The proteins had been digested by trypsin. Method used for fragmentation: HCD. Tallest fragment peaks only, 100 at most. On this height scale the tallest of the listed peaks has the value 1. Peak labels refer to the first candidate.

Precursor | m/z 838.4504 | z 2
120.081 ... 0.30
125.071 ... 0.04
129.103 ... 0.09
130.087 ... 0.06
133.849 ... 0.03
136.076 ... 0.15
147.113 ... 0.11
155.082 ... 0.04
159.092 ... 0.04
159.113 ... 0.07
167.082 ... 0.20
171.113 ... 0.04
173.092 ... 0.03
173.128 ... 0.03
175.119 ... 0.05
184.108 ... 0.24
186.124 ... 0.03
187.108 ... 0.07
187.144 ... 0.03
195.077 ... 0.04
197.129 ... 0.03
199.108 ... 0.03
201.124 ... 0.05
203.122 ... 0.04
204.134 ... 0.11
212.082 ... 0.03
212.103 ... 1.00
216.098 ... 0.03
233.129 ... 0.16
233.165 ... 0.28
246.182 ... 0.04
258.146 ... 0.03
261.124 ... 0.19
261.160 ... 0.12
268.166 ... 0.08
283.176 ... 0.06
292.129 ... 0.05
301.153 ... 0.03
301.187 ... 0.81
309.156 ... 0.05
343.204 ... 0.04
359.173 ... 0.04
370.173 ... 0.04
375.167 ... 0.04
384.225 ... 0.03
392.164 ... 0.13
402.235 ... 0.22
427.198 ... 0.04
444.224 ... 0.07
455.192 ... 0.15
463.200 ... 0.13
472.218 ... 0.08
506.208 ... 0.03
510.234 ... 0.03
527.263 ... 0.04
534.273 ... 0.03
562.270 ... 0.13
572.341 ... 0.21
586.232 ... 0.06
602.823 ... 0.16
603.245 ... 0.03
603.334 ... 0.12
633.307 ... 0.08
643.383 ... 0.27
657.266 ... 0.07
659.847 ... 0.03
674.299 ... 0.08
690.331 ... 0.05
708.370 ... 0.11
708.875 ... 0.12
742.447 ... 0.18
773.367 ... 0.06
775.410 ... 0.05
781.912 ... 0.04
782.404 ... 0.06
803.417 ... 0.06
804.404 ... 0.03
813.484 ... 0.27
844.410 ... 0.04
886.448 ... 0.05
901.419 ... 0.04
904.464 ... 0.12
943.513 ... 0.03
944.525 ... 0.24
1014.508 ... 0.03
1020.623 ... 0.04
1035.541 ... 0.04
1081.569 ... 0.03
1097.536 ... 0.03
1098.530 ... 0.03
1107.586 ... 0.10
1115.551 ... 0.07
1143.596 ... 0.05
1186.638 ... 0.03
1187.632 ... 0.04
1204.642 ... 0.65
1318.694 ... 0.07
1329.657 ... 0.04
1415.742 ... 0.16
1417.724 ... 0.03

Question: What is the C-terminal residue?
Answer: Lysine (K)

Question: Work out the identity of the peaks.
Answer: 147.113 = y1, 204.134 = y2, 301.187 = y3, 402.235 = y4, 572.341 = y6, 643.383 = y7, 742.447 = y8, 813.484 = y9, 944.525 = y10, 1107.586 = y11, 1204.642 = y12, 602.823 = y12++, 1318.694 = y13, 659.847 = y13++, 1415.742 = y14, 708.370 = y14++, 781.912 = y15++, 261.160 = b2, 129.103 = y1-H2O, 130.087 = y1-NH3, 186.124 = y2-H2O, 187.108 = y2-NH3, 283.176 = y3-H2O, 384.225 = y4-H2O, 1186.638 = y12-H2O, 233.165 = a2, 155.082 = internal-PG, 171.113 = internal-AV, 184.108 = internal-PN-CO, 199.108 = internal-TP, 212.103 = internal-PN, 233.129 = internal-PY-CO, 261.124 = internal-PY, 309.156 = internal-PNP, 359.173 = internal-FPN, 375.167 = internal-NPY, 392.164 = internal-PYM, 463.200 = internal-PYMA, 472.218 = internal-PNPY, 506.208 = internal-NPYM, 562.270 = internal-PYMAV, 633.307 = internal-PYMAVA, 674.299 = internal-PNPYMA, 120.081 = immonium F, 136.076 = immonium Y, 708.875 = y14++ isotope, 1187.632 = y12-H2O isotope

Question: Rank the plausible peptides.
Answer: IFPNPYMAVAGLTPGK [0.99]